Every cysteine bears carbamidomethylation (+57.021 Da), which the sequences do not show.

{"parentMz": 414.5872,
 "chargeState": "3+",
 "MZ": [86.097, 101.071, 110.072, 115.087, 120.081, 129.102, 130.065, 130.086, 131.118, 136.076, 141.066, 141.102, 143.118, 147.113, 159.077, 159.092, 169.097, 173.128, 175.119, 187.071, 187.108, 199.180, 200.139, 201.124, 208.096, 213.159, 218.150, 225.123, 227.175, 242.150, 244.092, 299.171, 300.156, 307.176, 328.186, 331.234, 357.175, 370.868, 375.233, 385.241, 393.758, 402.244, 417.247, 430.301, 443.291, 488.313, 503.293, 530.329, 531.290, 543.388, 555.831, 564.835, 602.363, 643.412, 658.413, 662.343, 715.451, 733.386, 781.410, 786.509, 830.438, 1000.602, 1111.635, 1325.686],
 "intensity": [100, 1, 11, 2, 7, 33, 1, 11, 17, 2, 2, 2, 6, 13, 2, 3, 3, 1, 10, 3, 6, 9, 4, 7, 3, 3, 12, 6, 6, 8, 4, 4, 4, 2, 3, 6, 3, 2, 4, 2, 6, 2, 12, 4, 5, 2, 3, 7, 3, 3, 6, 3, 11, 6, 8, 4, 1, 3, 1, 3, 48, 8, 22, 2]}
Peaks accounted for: 147.113 -> y1 +K | 218.150 -> y2 +A | 331.234 -> y3 +I | 430.301 -> y4 +V | 543.388 -> y5 +I | 658.413 -> y6 +D | 786.509 -> y7 +K | 393.758 -> y7++ | 443.291 -> y8++ +V | 1000.602 -> y9 +D | 564.835 -> y10++ +Q | 242.150 -> b2 +LQ | 357.175 -> b3 +D | 129.102 -> y1-H2O | 130.086 -> y1-NH3 | 200.139 -> y2-H2O | 201.124 -> y2-NH3 | 385.241 -> y7-NH3++ | 1111.635 -> y10-NH3 | 555.831 -> y10-H2O++ | 225.123 -> b2-NH3 | 213.159 -> internal-IV | 244.092 -> internal-QD | 328.186 -> internal-DIV | 86.097 -> immonium L/I | 101.071 -> immonium Q
Proposed peptides:
1. LQDVKDIVIAK (0.99)
Chemical formula: C56H100N14O17; Precursor mass error: +0.5 ppm; Explained intensity: 57%; From protein: Protein disulfide-isomerase (NEMVEDRAFT_v1g218982, A7SXD7); Protein positions: 408-418; Precursor neutral mass: 1240.740 Da

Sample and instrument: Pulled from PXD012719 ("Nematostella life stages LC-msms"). The sample was taken from Nematostella vectensis. Protein digestion was performed with trypsin. These spectra were measured on Q Exactive. Charge deconvolution was applied to those fragments whose charge was readable.